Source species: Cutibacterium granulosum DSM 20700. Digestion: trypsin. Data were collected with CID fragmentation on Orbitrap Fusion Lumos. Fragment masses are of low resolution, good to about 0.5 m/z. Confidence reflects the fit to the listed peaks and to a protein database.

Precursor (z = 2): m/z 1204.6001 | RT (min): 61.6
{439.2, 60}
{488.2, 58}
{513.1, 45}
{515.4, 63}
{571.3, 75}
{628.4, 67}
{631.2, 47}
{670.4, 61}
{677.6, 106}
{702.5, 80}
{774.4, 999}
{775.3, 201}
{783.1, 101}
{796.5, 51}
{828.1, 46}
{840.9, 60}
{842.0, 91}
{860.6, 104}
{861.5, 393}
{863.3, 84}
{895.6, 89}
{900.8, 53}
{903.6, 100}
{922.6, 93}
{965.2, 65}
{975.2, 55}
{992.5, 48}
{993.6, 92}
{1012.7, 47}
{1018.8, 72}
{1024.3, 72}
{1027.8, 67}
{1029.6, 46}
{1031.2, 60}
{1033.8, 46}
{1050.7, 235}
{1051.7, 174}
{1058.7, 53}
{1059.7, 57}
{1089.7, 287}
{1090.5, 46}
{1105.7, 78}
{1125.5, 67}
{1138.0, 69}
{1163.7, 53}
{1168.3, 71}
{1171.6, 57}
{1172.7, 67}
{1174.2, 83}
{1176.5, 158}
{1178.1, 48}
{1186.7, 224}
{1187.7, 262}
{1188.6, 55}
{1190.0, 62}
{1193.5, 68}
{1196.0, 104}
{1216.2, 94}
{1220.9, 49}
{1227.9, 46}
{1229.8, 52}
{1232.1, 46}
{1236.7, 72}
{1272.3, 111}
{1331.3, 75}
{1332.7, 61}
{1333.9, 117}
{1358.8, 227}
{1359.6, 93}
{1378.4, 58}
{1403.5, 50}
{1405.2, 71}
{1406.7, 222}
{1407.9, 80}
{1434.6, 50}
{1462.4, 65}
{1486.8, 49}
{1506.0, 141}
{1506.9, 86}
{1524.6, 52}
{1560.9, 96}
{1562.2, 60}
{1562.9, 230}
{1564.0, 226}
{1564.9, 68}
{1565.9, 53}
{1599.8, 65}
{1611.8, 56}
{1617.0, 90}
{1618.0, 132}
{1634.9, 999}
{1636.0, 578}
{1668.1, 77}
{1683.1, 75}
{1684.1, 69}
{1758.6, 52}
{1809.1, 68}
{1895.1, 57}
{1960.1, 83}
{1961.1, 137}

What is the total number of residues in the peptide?
Its length is 22 residues.

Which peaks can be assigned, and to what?
922.6 y8
993.6 y9
1050.7 y10
1236.7 y12
1506.0 y15
1634.9 y16
1960.1 y19
774.4 b6
903.6 b7
1059.7 b9
1172.7 b10
1229.8 b11
1358.8 b12
1486.8 b14
1683.1 b16
842.0 b16++
1332.7 y13-NH3
1617.0 y16-H2O
1196.0 p-H2O++
775.3 b6 iso1
1051.7 y10 iso1
1359.6 b12 iso1
1506.9 y15 iso1
1636.0 y16 iso1
1684.1 b16 iso1

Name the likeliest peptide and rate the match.
YREPLDEVGLGEGAPVYMSGLR
P(correct): 0.99

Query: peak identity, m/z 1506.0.
The peak at m/z 1506.0 is the ion y15, which here means the last 15 residues (VGLGEGAPVYMSGLR), charge 1+.

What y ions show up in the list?
y8, y9, y10, y12, y15, y16 and y19.

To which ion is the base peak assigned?
That's b6 at m/z 774.4, in other words the first 6 residues (YREPLD), charge 1+.

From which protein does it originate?
precorrin-2 dehydrogenase (H641_08812, U1GAG4), residues 264 to 285; it is shared, with other genes numbering 1.